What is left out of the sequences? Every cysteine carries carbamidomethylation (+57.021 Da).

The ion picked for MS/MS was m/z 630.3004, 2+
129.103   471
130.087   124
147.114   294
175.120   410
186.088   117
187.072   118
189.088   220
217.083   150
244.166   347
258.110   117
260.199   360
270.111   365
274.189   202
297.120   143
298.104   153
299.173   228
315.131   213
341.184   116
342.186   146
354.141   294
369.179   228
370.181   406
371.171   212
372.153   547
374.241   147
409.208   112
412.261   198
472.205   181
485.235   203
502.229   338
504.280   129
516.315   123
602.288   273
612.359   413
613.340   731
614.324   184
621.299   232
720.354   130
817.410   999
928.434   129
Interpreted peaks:
175.120 → y1
186.088 → b2
274.189 → y2
297.120 → b3-H2O
298.104 → b3-NH3
315.131 → b3
409.208 → y7²⁺
504.280 → y4
621.299 → p-H2O²⁺
720.354 → y6
817.410 → y7
928.434 → y8-NH3
Plausible peptides:
#1 QGEQPSETEVR [99%]
PTMs: none
Elemental formula: C50H82N16O22
Error: +5.8 ppm
Share of listed intensity explained: 28%
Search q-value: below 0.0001
Observed mass: 1258.586 Da

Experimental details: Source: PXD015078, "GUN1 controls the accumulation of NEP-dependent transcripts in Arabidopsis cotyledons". Organism of origin: Arabidopsis thaliana. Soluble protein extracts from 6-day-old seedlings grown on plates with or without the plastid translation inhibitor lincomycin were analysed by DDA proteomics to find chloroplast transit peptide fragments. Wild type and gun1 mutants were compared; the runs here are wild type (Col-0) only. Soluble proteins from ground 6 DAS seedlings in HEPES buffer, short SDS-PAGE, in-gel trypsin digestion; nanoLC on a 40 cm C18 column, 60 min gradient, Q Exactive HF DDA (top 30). Experimental condition: strain: Col-0; genotype: wild type; material: seedlings (cotyledons); treatment: lincomycin; time: 6 days after sowing; extract: soluble protein fraction. Digestion of the proteins employed trypsin.